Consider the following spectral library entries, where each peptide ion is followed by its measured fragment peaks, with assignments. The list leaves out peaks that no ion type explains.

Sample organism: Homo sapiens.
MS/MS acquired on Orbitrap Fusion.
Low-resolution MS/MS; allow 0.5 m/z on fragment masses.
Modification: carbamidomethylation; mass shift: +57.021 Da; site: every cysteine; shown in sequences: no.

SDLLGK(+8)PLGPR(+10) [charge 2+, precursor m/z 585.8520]
175.08  7 [a2]
203.04  14 [b2]
288.08  7 [a3]
316.10  38 [b3]
321.15  4 [y3-H2O]
339.15  6 [y3]
343.16  3 [y6^2]
428.47  11 [y8^2]
452.24  3 [y4]
484.95  11 [y9^2]
486.23  4 [b5]
531.25  7 [y5-H2O]
549.30  79 [y5]
550.27  18 [y5 13C]
685.43  10 [y6]
686.34  3 [y6 13C]
742.44  100 [y7]
743.41  25 [y7 13C]
855.52  34 [y8]
856.50  13 [y8 13C]
Match probability: 99%

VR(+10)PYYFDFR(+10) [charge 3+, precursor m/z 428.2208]
120.17  82 [immonium F]
136.11  83 [immonium Y]
167.11  8 [y1-H2O]
185.15  20 [y1]
248.15  5 [b2-H2O]
266.14  15 [b2]
314.15  13 [y2-H2O]
332.15  100 [y2]
447.21  24 [y3]
448.17  4 [y3 13C]
526.28  39 [b4]
527.24  9 [b4 13C]
594.27  16 [y4]
595.26  4 [y4 13C]
689.34  13 [b5]
690.30  4 [b5 13C]
757.37  3 [y5]
Match probability: 99%

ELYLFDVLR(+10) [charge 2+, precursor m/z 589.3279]
120.11  11 [immonium F]
136.05  97 [immonium Y]
185.09  22 [y1]
215.08  72 [a2]
225.11  11 [b2-H2O]
243.10  29 [b2]
280.15  8 [y2-H2O]
298.17  6 [y2]
379.23  3 [y3-H2O]
388.21  11 [b3-H2O]
397.24  41 [y3]
398.18  6 [y3 13C]
406.17  5 [b3]
495.25  3 [y4-NH3]
512.27  35 [y4]
513.31  7 [y4 13C]
641.30  4 [y5-H2O]
659.37  100 [y5]
660.35  30 [y5 13C]
754.46  2 [y6-H2O]
772.46  60 [y6]
773.40  26 [y6 13C]
935.49  59 [y7]
936.48  44 [y7 13C]
Match probability: 99%

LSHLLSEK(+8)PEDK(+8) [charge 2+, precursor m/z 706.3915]
137.05  44 [y1-H2O]
155.08  21 [y1]
270.10  25 [y2]
320.11  39 [b3-H2O]
338.18  100 [b3]
423.27  17 [a4]
451.25  44 [b4]
452.32  15 [b4 13C]
478.25  17 [y4-H2O]
496.26  89 [y4]
497.26  21 [y4 13C]
564.33  16 [b5]
606.54  58 [y10^2]
632.41  30 [y5]
633.28  13 [y5 13C]
697.50  42 [prec-H2O^2]
761.29  13 [y6]
848.45  53 [y7]
849.39  20 [y7 13C]
961.51  82 [y8]
962.44  33 [y8 13C]
1074.56  53 [y9]
1075.54  20 [y9 13C]
Match probability: 99%

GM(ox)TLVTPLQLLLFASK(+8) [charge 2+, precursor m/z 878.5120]
155.04  11 [y1]
187.11  19 [b2-H2O]
205.02  30 [b2]
224.09  11 [y2-H2O]
242.08  29 [y2]
288.04  53 [b3-H2O]
306.11  60 [b3]
313.12  20 [y3]
391.16  17 [a4]
401.13  34 [b4-H2O]
402.16  10 [b4-H2O 13C]
419.16  30 [b4]
460.26  30 [y4]
490.21  13 [a5]
500.29  17 [b5-H2O]
518.21  13 [b5]
555.34  14 [y5-H2O]
569.49  10 [y10^2]
573.35  31 [y5]
601.34  12 [b6-H2O]
686.39  21 [y6]
799.43  14 [y7]
909.50  12 [y8-H2O]
927.54  22 [y8]
1137.64  100 [y10]
1138.68  47 [y10 13C]
1238.70  89 [y11]
1239.67  54 [y11 13C]
1337.74  46 [y12]
1338.72  24 [y12 13C]
Match probability: 99%

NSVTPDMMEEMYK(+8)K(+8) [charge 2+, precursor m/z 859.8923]
155.09  12 [y1]
174.06  21 [a2]
184.08  11 [b2-H2O]
185.16  15 [b2-NH3]
202.12  39 [b2]
283.15  31 [b3-H2O]
291.24  9 [y2]
301.17  50 [b3]
384.18  11 [b4-H2O]
385.23  15 [b4-NH3]
402.20  20 [b4]
454.28  10 [y3]
585.32  15 [y4]
659.48  27 [y10^2]
709.69  9 [y11^2]
714.37  10 [y5]
843.34  13 [y6]
974.44  12 [y7]
1105.46  22 [y8]
1106.48  9 [y8 13C]
1220.47  15 [y9]
1221.51  9 [y9 13C]
1248.56  8 [b11-NH3]
1317.51  100 [y10]
1318.51  55 [y10 13C]
1418.55  35 [y11]
1419.57  24 [y11 13C]
Match probability: 99%